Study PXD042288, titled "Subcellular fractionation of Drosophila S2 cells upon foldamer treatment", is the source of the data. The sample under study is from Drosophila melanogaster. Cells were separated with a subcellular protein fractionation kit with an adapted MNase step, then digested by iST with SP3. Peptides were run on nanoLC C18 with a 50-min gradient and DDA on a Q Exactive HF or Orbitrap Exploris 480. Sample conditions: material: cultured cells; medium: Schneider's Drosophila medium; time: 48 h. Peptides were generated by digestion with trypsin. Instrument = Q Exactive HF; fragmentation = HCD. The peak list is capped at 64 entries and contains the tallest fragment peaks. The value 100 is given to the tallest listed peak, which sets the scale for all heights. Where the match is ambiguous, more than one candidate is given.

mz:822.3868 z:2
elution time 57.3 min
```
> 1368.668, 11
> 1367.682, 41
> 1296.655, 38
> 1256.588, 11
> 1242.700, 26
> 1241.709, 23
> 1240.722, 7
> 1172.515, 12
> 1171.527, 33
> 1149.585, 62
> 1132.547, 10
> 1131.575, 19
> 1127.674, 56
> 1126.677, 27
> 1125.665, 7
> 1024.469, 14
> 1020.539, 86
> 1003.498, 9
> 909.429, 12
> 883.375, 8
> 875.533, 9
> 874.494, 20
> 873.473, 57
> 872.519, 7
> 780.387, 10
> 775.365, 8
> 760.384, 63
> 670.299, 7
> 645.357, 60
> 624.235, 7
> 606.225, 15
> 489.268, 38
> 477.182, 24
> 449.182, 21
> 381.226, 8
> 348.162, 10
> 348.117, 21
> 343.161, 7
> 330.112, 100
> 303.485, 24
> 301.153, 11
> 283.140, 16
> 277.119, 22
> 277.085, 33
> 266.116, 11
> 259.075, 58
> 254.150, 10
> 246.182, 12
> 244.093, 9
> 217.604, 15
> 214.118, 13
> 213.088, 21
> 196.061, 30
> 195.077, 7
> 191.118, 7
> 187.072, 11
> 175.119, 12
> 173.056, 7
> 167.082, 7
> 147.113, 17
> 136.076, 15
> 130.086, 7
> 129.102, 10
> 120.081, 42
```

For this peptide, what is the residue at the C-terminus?
Lysine, K.

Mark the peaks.
147.11 -> y(1), 246.18 -> y(2), 489.27 -> y(4), 645.36 -> y(6), 760.38 -> y(7), 873.47 -> y(8), 1020.54 -> y(9), 1149.59 -> y(10), 1296.66 -> y(11), 1367.68 -> y(12), 277.09 -> b(2), 624.24 -> b(5), 129.10 -> y(1)-H2O, 130.09 -> y(1)-NH3, 1131.58 -> y(10)-H2O, 1132.55 -> y(10)-NH3, 213.09 -> b(2)-CH4SO, 259.08 -> b(2)-H2O, 330.11 -> b(3)-H2O, 477.18 -> b(4)-H2O, 606.23 -> b(5)-H2O, 173.06 -> internal DG, 214.12 -> internal VN, 244.09 -> internal NE, 277.12 -> internal FE, 343.16 -> internal VNE, 120.08 -> immonium F

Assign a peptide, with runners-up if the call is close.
{"EM[Oxidation]AFEFLDGVNEVK": 0.99}

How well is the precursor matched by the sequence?
That is an error of +2.5 ppm, since the calculated m/z is 822.3847.

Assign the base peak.
Ion b(3)-H2O is the peak at m/z 330.112: the first 3 residues (EMA), charge 1+ after loss of water.